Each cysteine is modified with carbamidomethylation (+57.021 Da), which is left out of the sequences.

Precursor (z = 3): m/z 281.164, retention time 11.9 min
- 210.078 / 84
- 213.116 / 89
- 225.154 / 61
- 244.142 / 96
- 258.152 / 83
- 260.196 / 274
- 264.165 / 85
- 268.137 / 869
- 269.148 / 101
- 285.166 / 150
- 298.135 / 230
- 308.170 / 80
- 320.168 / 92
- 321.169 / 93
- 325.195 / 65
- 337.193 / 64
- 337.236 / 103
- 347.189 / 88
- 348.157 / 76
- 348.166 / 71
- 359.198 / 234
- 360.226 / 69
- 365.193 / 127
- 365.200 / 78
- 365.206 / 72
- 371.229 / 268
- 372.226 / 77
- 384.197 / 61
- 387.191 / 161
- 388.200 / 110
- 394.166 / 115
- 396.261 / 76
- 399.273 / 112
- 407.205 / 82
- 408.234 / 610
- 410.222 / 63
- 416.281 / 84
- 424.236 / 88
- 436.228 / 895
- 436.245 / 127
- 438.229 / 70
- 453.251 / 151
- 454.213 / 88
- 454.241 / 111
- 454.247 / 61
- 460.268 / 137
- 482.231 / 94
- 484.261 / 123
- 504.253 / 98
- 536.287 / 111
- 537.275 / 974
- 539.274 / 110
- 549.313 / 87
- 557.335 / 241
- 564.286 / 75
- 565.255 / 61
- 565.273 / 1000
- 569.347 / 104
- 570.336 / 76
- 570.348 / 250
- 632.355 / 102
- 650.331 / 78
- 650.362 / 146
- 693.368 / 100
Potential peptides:
  QRPAEIK | fairly high
Calculated mass: 840.4818 Da | Share of listed intensity explained: 40% | Bond coverage: 4 of 6 | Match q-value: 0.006 | Organism: Homo sapiens | Observed mass: 840.470 Da
Fragment annotation: y2+ at 260.196 | b2-NH3+ at 268.137 | b2+ at 285.166 | int(RPA) at 325.195 | b3-NH3+ at 365.193 | y3-H2O+ at 371.229 | b4-NH3+ at 436.228 | b4+ at 453.251 | int(RPAE) at 454.241 | y4+ at 460.268 | y5+ at 557.335 | b5-H2O+ at 564.286 | b5-NH3+ at 565.273

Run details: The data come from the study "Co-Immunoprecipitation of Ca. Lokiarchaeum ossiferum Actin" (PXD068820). The sample is from Candidatus Lokiarchaeum ossiferum. Mild formaldehyde crosslinking, detergent lysis, anti-Lokiactin or IgG magnetic-bead IP; on-bead LysC/trypsin digestion, C18 StageTips; nanoLC (Aurora C18, 60 min gradient) on timsTOF HT in DDA-PASEF mode; FragPipe label-free quantification. Conditions of this sample: material: formaldehyde-crosslinked cell lysate; treatment: anti-Lokiactin antibody pull-down; extract: immunoprecipitation, on-bead digest. Peptides were generated by digestion with trypsin. Note that the instrument was timsTOF HT.